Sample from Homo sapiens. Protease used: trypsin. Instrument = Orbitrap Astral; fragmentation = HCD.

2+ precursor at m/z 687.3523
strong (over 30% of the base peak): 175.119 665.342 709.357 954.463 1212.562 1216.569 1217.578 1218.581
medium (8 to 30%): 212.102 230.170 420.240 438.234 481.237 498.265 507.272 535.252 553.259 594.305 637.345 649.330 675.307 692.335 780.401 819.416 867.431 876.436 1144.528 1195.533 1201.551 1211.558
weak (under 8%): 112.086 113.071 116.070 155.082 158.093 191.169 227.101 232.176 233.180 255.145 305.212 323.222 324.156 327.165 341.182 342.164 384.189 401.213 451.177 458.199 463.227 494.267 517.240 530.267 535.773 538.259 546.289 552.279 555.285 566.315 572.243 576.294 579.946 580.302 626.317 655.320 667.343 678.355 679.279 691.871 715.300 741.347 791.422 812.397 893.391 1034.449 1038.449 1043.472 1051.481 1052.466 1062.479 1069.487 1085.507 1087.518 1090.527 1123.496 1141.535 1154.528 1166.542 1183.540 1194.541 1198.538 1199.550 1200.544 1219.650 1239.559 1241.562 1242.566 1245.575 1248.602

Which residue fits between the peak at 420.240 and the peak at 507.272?
The spacing comes out at 87.032. That corresponds to serine (S), residue mass 87.032.

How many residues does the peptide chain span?
Residue count: 11.

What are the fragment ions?
175.119 [y1] | 401.213 [y3] | 498.265 [y4] | 555.285 [y5] | 709.357 [y7] | 780.401 [y8] | 867.431 [y9] | 954.463 [y10] | 420.240 [b1] | 507.272 [b2] | 594.305 [b3] | 665.342 [b4] | 819.416 [b6] | 876.436 [b7] | 158.093 [y1-NH3] | 384.189 [y3-NH3] | 481.237 [y4-NH3] | 538.259 [y5-NH3] | 692.335 [y7-NH3] | 576.294 [b3-H2O] | 566.315 [a3] | 637.345 [a4] | 791.422 [a6] | 212.102 [int. PGG] | 324.156 [int. PPE] | 535.252 [int. PGGPPE] | 112.086 [imm. R-NH3] | 305.212 [cleaved tag]

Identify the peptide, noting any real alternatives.
(tmtpro)-DSSAPGGPPER - 99%

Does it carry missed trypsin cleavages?
No site was missed.

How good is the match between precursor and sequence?
The error is -0.5 ppm, given a calculated m/z of 687.3527.

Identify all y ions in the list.
y1, y3, y4, y5, y7, y8, y9 and y10.